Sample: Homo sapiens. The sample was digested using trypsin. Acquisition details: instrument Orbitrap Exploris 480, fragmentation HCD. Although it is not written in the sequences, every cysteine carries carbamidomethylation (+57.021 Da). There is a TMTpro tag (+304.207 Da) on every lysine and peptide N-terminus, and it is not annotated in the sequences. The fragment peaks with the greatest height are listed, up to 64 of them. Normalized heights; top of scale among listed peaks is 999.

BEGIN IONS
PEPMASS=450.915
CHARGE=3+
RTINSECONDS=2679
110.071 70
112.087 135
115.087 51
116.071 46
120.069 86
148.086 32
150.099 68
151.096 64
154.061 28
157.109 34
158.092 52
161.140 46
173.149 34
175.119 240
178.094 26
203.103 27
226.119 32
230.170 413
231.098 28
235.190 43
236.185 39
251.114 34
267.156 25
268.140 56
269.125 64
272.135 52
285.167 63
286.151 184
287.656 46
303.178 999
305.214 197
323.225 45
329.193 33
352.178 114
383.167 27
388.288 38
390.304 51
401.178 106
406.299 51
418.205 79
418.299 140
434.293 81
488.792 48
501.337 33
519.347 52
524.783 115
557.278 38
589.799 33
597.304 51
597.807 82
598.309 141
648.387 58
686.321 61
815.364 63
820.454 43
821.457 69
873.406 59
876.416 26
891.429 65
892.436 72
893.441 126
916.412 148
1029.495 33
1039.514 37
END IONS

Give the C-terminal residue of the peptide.
Arginine, written R.

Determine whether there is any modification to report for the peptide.
No modifications to list.

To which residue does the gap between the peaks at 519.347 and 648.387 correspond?
The spacing comes out at 129.040. That corresponds to glutamate (E), residue mass 129.043.

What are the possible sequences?
LTEERDQR
Conf.: confident, 99%

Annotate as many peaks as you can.
175.119 (y1) | 303.178 (y2) | 418.205 (y3) | 287.656 (y4++) | 352.178 (y5++) | 418.299 (b1) | 519.347 (b2) | 648.387 (b3) | 524.783 (b6++) | 157.109 (y1-H2O) | 158.092 (y1-NH3) | 285.167 (y2-H2O) | 286.151 (y2-NH3) | 401.178 (y3-NH3) | 557.278 (y4-NH3) | 686.321 (y5-NH3) | 815.364 (y6-NH3) | 916.412 (y7-NH3) | 501.337 (b2-H2O) | 390.304 (a1) | 203.103 (int. TE-CO) | 231.098 (int. TE) | 272.135 (int. RD) | 112.087 (immonium R-NH3) | 305.214 (tag ion)

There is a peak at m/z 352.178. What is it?
You are looking at y5++ at m/z 352.178, which corresponds to the last 5 residues (ERDQR), charge 2+.

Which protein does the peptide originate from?
Unconventional myosin-XVIIIa (MYO18A, Q92614), residues 1855 to 1862.